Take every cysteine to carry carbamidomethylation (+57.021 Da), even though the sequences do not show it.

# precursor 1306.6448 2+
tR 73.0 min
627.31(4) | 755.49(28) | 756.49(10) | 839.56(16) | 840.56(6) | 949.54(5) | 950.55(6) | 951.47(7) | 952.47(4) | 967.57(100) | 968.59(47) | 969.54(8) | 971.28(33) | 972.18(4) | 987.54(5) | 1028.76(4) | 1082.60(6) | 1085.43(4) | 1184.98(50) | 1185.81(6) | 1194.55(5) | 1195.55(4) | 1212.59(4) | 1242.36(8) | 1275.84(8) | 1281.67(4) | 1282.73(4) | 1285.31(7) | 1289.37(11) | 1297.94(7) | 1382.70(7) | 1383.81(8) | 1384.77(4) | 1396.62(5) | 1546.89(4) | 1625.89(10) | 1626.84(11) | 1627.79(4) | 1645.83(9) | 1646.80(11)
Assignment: EDAQIN(deam)TTIGSVTAQDPDAARNPVK (confidence 80%)
Neutral mass: 2611.275 Da
Interpreted peaks:
y(7): 755.49
y(9): 967.57
y(10): 1082.60
y(12): 1281.67
y(13): 1382.70
y(16): 1625.89
y(19)++: 971.28
y(20)++: 1028.76
y(23)++: 1184.98
y(24)++: 1242.36
b(9): 987.54
b(16): 1645.83
y(9)-H2O: 949.54
y(9)-NH3: 950.55
b(12)-H2O: 1212.59
y(7) isotope: 756.49
y(9) isotope: 968.59
y(13) isotope: 1383.81
y(16) isotope: 1626.84
b(16) isotope: 1646.80

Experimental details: The material is from Homo sapiens. The sample: method: Orbitrap Fusion Lumos, trypsin digest, CID. Proteins were proteolysed with trypsin. Spectra were acquired by CID fragmentation. Fragment m/z values are accurate only to about 0.5.